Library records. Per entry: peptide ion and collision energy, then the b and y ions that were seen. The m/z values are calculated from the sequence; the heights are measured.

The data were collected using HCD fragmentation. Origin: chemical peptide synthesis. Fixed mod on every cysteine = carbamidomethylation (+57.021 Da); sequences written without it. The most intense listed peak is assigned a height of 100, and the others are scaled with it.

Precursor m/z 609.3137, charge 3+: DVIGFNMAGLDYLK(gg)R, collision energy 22
pic 806.42 intensité 100 = y13++
pic 749.88 intensité 73 = y12++
pic 215.10 intensité 39 = b2
pic 721.37 intensité 15 = y11++
pic 978.54 intensité 10 = y7
pic 328.19 intensité 8 = b3
pic 808.43 intensité 8 = y5
pic 647.83 intensité 7 = y10++
pic 693.40 intensité 5 = y4
pic 1049.57 intensité 5 = y8
pic 175.12 intensité 3 = y1
pic 417.26 intensité 3 = y2
pic 530.34 intensité 3 = y3
pic 385.21 intensité 2 = b4
pic 489.77 intensité 2 = y7++
pic 525.29 intensité 2 = y8++
pic 532.28 intensité 2 = b5
pic 921.52 intensité 2 = y6
pic 347.21 intensité 1 = y4++
pic 404.72 intensité 1 = y5++
pic 590.81 intensité 1 = y9++
pic 646.32 intensité 1 = b6
pic 1180.61 intensité 1 = y9

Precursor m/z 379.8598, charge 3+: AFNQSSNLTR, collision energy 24
pic 503.29 intensité 100 = y4
pic 175.12 intensité 70 = y1
pic 389.25 intensité 55 = y3
pic 219.11 intensité 44 = b2
pic 677.36 intensité 40 = y6
pic 590.33 intensité 39 = y5
pic 461.21 intensité 33 = b4
pic 276.17 intensité 28 = y2
pic 333.16 intensité 18 = b3
pic 548.25 intensité 15 = b5

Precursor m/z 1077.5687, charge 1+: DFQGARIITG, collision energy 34
pic 962.54 intensité 100 = y9
pic 675.32 intensité 22 = b6
pic 448.18 intensité 18 = b4
pic 391.16 intensité 15 = b3
pic 519.22 intensité 11 = b5
pic 263.10 intensité 7 = b2
pic 687.41 intensité 5 = y7
pic 788.40 intensité 5 = b7
pic 559.36 intensité 4 = y5
pic 815.47 intensité 4 = y8
pic 1002.54 intensité 4 = b9
pic 177.09 intensité 2 = y2
pic 630.39 intensité 2 = y6
pic 901.49 intensité 2 = b8

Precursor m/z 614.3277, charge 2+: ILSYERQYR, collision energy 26
pic 311.67 intensité 100 = y4++
pic 606.31 intensité 95 = b5
pic 175.12 intensité 83 = y1
pic 1053.54 intensité 66 = b8
pic 227.18 intensité 61 = b2
pic 622.34 intensité 42 = y4
pic 501.24 intensité 27 = y7++
pic 557.79 intensité 22 = y8++
pic 1001.48 intensité 20 = y7
pic 314.21 intensité 19 = b3
pic 466.24 intensité 19 = y3
pic 890.47 intensité 14 = b7
pic 457.73 intensité 8 = y6++
pic 762.41 intensité 8 = b6
pic 338.18 intensité 5 = y2
pic 914.45 intensité 5 = y6